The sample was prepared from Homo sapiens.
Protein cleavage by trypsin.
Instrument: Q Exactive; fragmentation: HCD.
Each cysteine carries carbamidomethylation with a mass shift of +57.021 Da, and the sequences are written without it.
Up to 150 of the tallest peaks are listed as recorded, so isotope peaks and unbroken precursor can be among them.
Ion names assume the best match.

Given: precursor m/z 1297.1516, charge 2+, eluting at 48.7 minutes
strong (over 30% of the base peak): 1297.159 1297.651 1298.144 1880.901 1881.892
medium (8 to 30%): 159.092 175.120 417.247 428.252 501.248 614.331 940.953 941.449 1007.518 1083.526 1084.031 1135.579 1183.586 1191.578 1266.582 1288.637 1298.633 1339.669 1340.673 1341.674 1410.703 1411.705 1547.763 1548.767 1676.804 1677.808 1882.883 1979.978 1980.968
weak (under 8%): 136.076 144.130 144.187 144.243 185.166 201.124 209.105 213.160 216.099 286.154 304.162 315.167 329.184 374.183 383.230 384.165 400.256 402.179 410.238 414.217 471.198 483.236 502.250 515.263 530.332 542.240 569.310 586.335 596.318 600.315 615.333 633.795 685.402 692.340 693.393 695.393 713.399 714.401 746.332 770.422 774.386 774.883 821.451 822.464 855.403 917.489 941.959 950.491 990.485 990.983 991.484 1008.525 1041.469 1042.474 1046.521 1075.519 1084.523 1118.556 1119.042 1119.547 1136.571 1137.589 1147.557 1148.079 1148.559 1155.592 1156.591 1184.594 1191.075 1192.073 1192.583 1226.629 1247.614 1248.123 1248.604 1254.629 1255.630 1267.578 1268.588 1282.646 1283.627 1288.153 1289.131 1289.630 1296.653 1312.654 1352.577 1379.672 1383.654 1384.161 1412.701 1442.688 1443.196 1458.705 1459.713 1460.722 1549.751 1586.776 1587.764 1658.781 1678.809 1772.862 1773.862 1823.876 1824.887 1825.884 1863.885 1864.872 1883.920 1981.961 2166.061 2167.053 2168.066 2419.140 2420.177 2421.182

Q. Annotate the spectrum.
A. y16 M+1 (1881.892); y16 (1880.901); y11 (1339.669); y12 (1410.703); y13 (1547.763); y11 M+1 (1340.673); y13 M+1 (1548.767); y12 M+1 (1411.705); y1 (175.120); y16 M+2 (1882.883); b6 (614.331); y8 (1007.518); y14 (1676.804); y14 M+1 (1677.808); y17 M+1 (1980.968); y16++ M+1 (941.449); y21++ M+1 (1191.578); y16++ (940.953); p-NH3++ (1288.637); y3 (417.247); imm W (159.092); y17 (1979.978); b5 (428.252); b11 (1183.586); y18++ (1083.526); y9 (1135.579); y18++ M+1 (1084.031); y11 M+2 (1341.674); b12 (1254.629); y6 (821.451); y17++ M+1 (990.983); b7 (713.399); y21++ (1191.075); y12 M+2 (1412.701); y17++ (990.485); a6 (586.335); y21++ M+2 (1192.073); y8 M+1 (1008.525); b11 M+1 (1184.594); p-NH3++ M+1 (1289.131); y15 (1823.876); int(SGAW) (402.179); y2 (304.162); y4 (530.332); y15 M+1 (1824.887); y17++ M+2 (991.484); b6 M+1 (615.333); y13++ (774.386); y14 M+2 (1678.809); imm Y (136.076); a11 (1155.592); y17 M+2 (1981.961); y10 (1282.646); b12 M+1 (1255.630); y19++ M+1 (1119.547); y20++ (1147.557); y5 (693.393); a2 (185.166); p-H2O++ (1288.153); y18 (2166.061); b15 (1586.776); y18 M+1 (2167.053); y13++ M+1 (774.883); int(LSGA) (329.184); b2 (213.160); y22++ (1247.614); y15 M+2 (1825.884); b7 M+1 (714.401); int(SGA) (216.099); a5 (400.256); b6-H2O (596.318); y16-NH3 (1863.885); y22++ M+1 (1248.123); y2-H2O (286.154); a12 (1226.629); y19++ (1119.042); y7 (950.491); b9 (917.489); b7-H2O (695.393); y9-NH3 (1118.556); b8 (770.422); y18 M+2 (2168.066); y21++ M+3 (1192.583); a11 M+1 (1156.591); int(GAWV) (414.217); y14-H2O (1658.781); int(HA) (209.105); int(GFEH) (471.198); p-NH3++ M+2 (1289.630); int(LS) (201.124); b5-H2O (410.238); a7 (685.402)

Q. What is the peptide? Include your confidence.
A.
  VLSGAWVGFEHAGFQGQ[Deamidated]QYILER	98%

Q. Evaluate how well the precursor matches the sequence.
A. The calculated m/z equals 1297.1453; accordingly, the error equals +4.8 ppm.

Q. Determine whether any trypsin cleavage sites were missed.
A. Zero missed sites.

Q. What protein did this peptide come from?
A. Beta-crystallin A4 (CRYBA4, P53673), residues 49 to 71.